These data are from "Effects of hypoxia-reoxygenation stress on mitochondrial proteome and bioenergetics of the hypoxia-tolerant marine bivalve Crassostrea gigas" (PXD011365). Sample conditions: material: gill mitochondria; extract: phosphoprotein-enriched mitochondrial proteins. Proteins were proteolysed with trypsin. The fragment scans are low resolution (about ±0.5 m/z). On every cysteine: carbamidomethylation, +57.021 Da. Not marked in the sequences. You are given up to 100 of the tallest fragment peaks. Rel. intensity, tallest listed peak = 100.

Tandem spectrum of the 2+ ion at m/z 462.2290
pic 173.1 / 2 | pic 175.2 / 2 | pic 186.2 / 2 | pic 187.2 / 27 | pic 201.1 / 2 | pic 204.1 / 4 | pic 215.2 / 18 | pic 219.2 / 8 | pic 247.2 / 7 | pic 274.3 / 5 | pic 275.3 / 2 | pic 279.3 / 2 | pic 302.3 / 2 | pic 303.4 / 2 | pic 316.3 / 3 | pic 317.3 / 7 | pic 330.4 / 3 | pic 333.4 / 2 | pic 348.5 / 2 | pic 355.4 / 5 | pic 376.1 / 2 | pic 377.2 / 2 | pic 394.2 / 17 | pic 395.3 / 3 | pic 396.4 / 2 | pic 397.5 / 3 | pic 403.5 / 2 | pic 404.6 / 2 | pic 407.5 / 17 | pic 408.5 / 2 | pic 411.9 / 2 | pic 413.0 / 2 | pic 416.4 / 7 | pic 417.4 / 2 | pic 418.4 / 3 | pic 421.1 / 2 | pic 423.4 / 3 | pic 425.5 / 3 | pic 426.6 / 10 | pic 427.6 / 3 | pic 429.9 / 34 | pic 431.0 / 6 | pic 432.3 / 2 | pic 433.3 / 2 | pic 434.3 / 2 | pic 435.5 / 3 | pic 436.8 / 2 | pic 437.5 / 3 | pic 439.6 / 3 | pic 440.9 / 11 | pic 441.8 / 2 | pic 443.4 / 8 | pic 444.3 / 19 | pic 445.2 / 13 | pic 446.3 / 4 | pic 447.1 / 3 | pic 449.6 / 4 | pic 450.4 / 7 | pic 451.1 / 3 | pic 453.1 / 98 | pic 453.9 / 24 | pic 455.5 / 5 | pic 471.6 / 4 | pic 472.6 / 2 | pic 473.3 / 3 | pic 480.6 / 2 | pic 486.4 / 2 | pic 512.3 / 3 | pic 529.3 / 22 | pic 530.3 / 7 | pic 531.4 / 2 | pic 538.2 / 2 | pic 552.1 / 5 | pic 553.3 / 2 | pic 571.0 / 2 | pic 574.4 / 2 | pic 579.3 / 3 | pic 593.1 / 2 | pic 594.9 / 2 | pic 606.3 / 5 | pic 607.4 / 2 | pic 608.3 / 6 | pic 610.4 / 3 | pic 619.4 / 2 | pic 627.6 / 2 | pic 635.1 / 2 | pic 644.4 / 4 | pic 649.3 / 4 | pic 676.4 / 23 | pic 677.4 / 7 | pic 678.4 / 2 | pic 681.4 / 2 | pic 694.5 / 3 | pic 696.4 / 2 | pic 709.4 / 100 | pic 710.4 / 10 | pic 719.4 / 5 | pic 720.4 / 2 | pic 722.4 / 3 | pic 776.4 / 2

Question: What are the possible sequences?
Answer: TITDVCSK
Reliability: 95%

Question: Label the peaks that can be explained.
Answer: 187.2 (a2) | 215.2 (b2) | 316.3 (b3) | 394.2 (y3) | 395.3 (y3 13C) | 453.1 (precursor-18^2) | 512.3 (b5-18) | 530.3 (b5) | 531.4 (b5 13C) | 608.3 (y5) | 709.4 (y6) | 710.4 (y6 13C)

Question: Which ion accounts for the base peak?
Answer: Ion: y6. m/z: 709.4. Corresponds to the last 6 residues (TDVCSK), charge 1+.

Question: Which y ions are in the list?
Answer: y3, y5 and y6.

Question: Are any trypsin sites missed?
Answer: Zero.